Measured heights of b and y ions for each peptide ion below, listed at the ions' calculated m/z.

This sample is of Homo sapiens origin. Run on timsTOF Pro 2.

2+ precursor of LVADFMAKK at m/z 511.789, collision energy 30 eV
(346.245,49) "y3"; (399.224,49) "b4"; (477.285,79) "y4"; (624.354,100) "y5"; (739.381,47) "y6"; (810.418,64) "y7"
(909.486,56) "y8"

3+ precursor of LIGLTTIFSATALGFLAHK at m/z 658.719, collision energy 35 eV
(227.175,74) "b2"; (284.172,70) "y2"; (468.293,78) "y4"; (631.848,56) "y12 2+"; (672.383,69) "y6"; (712.460,60) "b7"
(738.914,70) "y14 2+"; (785.467,74) "y7"; (789.438,76) "y15 2+"; (856.504,48) "y8"; (874.491,100) "y17 2+"; (931.033,79) "y18 2+"
(957.552,63) "y9"; (1028.589,30) "y10"; (1115.621,53) "y11"; (1118.646,48) "b11"; (1262.689,66) "y12"; (1375.773,86) "y13"

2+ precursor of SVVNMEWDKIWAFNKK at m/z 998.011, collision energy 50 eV
(286.176,72) "b3"; (400.219,100) "b4"; (531.260,86) "b5"; (660.302,97) "b6"; (846.381,68) "b7"; (906.520,74) "y7"
(961.408,26) "b8"; (1034.615,77) "y8"; (1149.641,59) "y9"; (1335.721,78) "y10"; (1464.763,72) "y11"; (1595.804,14) "y12"

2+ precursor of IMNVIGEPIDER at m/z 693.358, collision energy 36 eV
(245.132,6) "b2"; (359.175,100) "b3"; (629.325,58) "y5"; (758.368,30) "y6"; (815.389,53) "y7"; (928.473,67) "y8"
(1027.542,61) "y9"; (1141.585,96) "y10"

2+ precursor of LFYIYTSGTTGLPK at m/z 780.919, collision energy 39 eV
(244.166,79) "y2"; (424.223,79) "b3"; (515.319,70) "y5"; (673.388,81) "y7"; (760.420,100) "y8"; (861.468,97) "y9"
(1024.531,75) "y10"; (1137.615,40) "y11"; (1300.678,74) "y12"

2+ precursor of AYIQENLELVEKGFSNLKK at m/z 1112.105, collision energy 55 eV
(348.192,87) "b3"; (476.250,89) "b4"; (605.293,90) "b5"; (719.336,59) "b6"; (793.457,100) "y7"; (832.420,68) "b7"
(921.552,87) "y8"; (961.463,69) "b8"; (1050.594,50) "y9"; (1074.547,92) "b9"; (1149.663,42) "y10"; (1173.615,27) "b10"
(1262.747,19) "y11"; (1391.789,47) "y12"